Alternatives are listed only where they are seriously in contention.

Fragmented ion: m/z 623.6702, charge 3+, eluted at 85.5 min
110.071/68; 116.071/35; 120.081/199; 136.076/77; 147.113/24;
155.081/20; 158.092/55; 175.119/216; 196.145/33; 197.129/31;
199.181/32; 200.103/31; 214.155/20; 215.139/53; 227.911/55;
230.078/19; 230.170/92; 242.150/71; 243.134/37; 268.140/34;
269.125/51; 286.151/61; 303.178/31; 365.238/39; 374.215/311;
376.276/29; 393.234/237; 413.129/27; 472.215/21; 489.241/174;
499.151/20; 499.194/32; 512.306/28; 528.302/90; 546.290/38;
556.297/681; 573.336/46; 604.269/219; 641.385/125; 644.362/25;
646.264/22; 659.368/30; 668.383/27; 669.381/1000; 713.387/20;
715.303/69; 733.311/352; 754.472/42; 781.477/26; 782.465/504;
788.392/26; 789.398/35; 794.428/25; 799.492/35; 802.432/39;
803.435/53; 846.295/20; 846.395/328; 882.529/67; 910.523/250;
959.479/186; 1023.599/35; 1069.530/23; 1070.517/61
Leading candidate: [+229.1629]-YYLIQLLEDDAQR, firm, 99%
PTMs: a TMT 6/10/11-plex tag on the N-terminus; Precursor mass error: +0.3 ppm; Share of listed intensity explained: 82%; Cleavages seen: 12 of 12; Organism: Homo sapiens; Observed mass: 1867.989 Da; Order not shown by the fragments: none
Peaks accounted for: y1 +R (175.119), y2 +Q (303.178), y3 +A (374.215), y4 +D (489.241), y5 +D (604.269), y6 +E (733.311), y7 +L (846.395), y8 +L (959.479), b1 +[+229.1629]-Y (393.234), b2 +Y (556.297), b3 +L (669.381), b4 +I (782.465), b5 +Q (910.523), b6 +L (1023.599), y1-NH3 (158.092), y2-NH3 (286.151), y4-NH3 (472.215), y6-H2O (715.303), y9-H2O (1069.530), y9-NH3 (1070.517), a1 (365.238), a2 (528.302), a3 (641.385), a4 (754.472), a5 (882.529), int(AQ) (200.103), int(IQ-CO) (214.155), int(LE-CO) (215.139), int(IQ) (242.150), int(LE) (243.134), Y immonium (136.076), whole tag (230.170)

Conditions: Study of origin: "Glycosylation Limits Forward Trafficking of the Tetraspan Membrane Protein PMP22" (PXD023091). Taxonomy: Homo sapiens. Sample conditions: strain: HEK293; material: cell lysate; treatment: anti-myc co-immunoprecipitation (PMP22 bait); extract: anti-myc immunoprecipitate; method: TMT 6-plex, MudPIT LC-MS/MS. Cleaved with trypsin. MS2 fragmentation method: HCD.